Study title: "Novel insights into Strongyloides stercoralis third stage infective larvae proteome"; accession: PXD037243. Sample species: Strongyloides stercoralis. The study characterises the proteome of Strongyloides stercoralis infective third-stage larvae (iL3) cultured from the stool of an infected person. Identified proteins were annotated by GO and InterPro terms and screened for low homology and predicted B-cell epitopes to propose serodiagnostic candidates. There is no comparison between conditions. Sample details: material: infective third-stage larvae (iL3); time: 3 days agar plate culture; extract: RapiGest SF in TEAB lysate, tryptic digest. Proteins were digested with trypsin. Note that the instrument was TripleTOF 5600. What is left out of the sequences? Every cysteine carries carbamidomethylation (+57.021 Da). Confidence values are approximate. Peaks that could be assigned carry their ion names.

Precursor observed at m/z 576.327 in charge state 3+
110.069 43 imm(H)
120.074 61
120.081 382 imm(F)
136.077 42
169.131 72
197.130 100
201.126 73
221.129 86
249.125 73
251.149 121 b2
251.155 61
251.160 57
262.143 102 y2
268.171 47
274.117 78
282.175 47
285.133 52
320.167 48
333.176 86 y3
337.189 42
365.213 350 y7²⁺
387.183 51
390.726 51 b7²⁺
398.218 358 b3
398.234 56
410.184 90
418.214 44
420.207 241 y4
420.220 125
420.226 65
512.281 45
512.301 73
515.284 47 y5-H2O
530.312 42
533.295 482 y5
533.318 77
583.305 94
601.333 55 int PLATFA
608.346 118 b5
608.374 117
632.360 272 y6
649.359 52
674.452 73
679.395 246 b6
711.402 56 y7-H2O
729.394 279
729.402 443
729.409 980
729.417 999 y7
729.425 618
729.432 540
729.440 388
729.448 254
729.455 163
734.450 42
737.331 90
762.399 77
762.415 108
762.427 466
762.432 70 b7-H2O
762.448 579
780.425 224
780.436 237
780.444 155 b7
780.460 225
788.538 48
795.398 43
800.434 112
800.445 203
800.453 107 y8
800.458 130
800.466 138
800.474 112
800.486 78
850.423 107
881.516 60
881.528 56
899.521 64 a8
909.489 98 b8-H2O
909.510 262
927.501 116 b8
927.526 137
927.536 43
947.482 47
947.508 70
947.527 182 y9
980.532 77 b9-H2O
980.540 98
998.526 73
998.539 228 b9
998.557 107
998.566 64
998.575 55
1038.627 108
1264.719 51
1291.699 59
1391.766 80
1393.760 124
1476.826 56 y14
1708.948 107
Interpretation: IHFPLATFAPVLSADK (prob. 99%)
PTMs: none; Theoretical neutral mass: 1725.9454 Da; Matched intensity: 34%; Bonds covered: 12 of 15; Order not shown by the fragments: I1-H2, P4-L5, D15-K16